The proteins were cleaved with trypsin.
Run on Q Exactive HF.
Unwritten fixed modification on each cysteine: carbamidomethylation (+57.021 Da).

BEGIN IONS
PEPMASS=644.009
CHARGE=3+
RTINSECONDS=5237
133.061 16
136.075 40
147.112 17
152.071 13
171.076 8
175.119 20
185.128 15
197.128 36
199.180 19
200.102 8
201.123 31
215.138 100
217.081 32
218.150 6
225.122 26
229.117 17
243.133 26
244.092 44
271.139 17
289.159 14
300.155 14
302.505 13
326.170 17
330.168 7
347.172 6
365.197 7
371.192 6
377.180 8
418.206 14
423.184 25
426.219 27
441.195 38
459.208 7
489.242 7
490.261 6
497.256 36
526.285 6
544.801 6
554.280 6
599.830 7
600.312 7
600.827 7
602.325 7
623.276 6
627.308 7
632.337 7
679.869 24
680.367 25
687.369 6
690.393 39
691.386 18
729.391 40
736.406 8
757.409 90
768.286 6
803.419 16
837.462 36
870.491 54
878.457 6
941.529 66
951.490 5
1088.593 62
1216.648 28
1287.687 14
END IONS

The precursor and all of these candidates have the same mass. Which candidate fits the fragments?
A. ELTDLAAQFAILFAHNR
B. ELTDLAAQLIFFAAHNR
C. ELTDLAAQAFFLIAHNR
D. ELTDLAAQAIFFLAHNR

Select A (ELTDLAAQFAILFAHNR). Per candidate, the matched b and y ions number 16 for A, 13 for B, 14 for C and 14 for D.

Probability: 99%
Peak identities:
215.138: a2
757.409: y6
941.529: y8
1088.593: y9
870.491: y7
441.195: b4-H2O
497.256: y4
217.081: internal TD
201.123: internal DL-CO
1216.648: y10
426.219: y3
243.133: b2
225.122: b2-H2O
680.367: y12(2+) isotope
679.869: y12(2+)
175.119: y1
271.139: internal AAQ
326.170: b3-H2O
229.117: internal DL
185.128: internal LA
289.159: y2
418.206: internal AAQF
1287.687: y11
300.155: internal DLA
736.406: y13(2+)
200.102: internal AQ
459.208: b4
600.312: y10-NH3(2+)
554.280: b5-H2O
544.801: y9(2+)
347.172: internal AQF
878.457: b16(2+)
371.192: internal DLAA